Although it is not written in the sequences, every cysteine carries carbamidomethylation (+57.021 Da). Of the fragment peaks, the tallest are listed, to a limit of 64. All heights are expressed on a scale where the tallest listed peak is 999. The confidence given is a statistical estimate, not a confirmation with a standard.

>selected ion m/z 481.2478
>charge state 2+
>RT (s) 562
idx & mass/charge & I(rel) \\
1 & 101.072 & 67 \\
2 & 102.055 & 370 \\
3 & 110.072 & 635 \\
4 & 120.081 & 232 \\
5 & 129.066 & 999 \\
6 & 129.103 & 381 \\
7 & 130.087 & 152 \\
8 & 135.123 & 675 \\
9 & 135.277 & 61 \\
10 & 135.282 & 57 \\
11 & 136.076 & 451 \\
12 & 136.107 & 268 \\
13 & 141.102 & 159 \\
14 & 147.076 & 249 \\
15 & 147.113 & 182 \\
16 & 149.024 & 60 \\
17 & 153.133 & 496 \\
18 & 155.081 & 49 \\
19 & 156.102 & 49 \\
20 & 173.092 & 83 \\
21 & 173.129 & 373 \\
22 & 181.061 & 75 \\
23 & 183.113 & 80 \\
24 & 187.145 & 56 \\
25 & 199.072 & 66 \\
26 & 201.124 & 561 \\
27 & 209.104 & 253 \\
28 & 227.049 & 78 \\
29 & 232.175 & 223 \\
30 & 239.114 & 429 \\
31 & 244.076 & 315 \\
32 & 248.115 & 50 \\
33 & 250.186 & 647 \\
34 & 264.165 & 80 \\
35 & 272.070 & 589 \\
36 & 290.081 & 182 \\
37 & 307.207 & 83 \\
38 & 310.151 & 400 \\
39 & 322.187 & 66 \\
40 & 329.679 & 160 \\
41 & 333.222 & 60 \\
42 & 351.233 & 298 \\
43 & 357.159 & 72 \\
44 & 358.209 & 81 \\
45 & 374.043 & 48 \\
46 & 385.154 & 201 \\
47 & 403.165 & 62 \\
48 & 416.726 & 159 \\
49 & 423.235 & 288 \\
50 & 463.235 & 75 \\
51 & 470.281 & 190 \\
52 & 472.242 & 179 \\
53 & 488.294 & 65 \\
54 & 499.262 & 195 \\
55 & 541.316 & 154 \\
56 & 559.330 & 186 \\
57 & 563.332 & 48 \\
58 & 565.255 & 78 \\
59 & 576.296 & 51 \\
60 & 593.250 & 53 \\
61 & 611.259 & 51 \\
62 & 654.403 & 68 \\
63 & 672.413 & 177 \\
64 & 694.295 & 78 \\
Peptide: ECLAHTPK[Label:13C(6)] [almost certain, 99%]
Modified residues: a heavy SILAC label on K8
Elemental formula: C34[13C]6H66N12O13S
Monoisotopic mass: 960.4794 Da
Precursor mass error: +1.7 ppm
Backbone bonds with an ion: 7 of 7
From protein: Glutathione S-transferase omega-1 (Gsto1, O09131)
Protein positions: 190-197
Measured neutral mass: 960.481 Da
Order not fixed by the main ion series: none
Annotated peaks: 102.055 a(1) | 110.072 immonium H | 135.123 y(1)-H2O | 136.107 y(1)-NH3 | 153.133 y(1) | 232.175 y(2)-H2O | 250.186 y(2) | 272.070 b(2)-H2O | 290.081 b(2) | 310.151 internal AHT | 322.187 internal LAH | 333.222 y(3)-H2O | 351.233 y(3) | 385.154 b(3)-H2O | 403.165 b(3) | 416.726 y(7)++ | 423.235 internal LAHT | 470.281 y(4)-H2O | 472.242 prec-H2O++ | 488.294 y(4) | 541.316 y(5)-H2O | 559.330 y(5) | 593.250 b(5)-H2O | 611.259 b(5) | 654.403 y(6)-H2O | 672.413 y(6) | 694.295 b(6)-H2O

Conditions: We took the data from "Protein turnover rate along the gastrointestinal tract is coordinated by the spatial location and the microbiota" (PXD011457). Sample origin: Mus musculus. The sample: treatment: germ-free. Protease used: trypsin. Method used for fragmentation: HCD.